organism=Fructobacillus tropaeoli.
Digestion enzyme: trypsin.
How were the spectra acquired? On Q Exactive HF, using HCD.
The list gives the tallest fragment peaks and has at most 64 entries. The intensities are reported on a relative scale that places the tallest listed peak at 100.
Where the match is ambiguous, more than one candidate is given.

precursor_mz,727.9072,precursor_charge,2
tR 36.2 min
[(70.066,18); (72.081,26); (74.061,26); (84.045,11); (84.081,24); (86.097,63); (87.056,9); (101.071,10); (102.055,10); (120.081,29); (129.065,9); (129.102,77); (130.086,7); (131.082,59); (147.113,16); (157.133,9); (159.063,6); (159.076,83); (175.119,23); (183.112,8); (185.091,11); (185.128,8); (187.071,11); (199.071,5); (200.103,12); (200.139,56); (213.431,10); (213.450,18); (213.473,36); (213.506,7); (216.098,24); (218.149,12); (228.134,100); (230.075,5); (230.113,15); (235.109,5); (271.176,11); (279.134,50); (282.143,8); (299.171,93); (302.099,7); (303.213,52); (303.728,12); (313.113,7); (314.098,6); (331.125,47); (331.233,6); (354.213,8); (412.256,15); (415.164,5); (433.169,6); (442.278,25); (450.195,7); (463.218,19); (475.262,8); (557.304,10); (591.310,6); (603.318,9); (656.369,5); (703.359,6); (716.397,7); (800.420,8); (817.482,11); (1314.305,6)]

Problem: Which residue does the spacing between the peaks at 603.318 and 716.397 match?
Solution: Here the gap is 113.079, a match for leucine or isoleucine (L/I) with its residue mass of 113.084.

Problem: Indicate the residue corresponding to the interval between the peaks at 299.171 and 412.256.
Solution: The gap is 113.085, which matches leucine or isoleucine (L/I), residue mass 113.084.

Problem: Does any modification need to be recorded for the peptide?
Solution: Negative.

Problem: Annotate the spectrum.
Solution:
y1 +R 175.119
y2 +K 303.213
y4 +GD 475.262
y5 +Q 603.318
y6 +I 716.397
b2 +NL 228.134
b3 +A 299.171
b4 +I 412.256
b3-NH3 282.143
a1 87.056
a2 200.139
a3 271.176
imm(Q-NH3) 84.045
imm(K-NH3) 84.081
imm(L/I) 86.097
imm(Q) 101.071

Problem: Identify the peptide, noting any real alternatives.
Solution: NLAIAQQIQGDKR
Confidence in the match: 99%
Could also be: none close